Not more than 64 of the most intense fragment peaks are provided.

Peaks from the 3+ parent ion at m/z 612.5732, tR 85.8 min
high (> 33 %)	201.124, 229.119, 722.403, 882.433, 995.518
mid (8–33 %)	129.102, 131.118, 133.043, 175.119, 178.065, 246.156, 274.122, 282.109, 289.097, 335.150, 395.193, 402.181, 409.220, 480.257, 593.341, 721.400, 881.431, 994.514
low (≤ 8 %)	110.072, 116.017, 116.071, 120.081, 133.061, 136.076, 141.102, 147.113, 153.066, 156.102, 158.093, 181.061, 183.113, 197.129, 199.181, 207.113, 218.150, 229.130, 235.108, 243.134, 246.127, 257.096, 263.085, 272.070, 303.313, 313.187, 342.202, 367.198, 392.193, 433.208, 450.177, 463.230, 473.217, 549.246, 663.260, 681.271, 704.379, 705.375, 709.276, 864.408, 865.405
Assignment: C[Pyro-carbamidomethyl]FDKFC[Carbamidomethyl]ANTC[Carbamidomethyl]VDC[Carbamidomethyl]R (0.35)
Annotated peaks: a1 116.017 | immonium F 120.081 | immonium C(cam) 133.043 | y1-17 158.093 | y1 175.119 | a2 263.085 | y2 335.150 | y3 450.177 | y4 549.246 | b5-18 663.260 | b5 681.271 | y5 709.276

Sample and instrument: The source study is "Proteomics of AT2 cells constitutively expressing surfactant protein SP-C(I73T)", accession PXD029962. The origin of the sample is Mus musculus. The sample was digested using trypsin. Mass spectrometer: Q Exactive HF. Fragmentation method: HCD.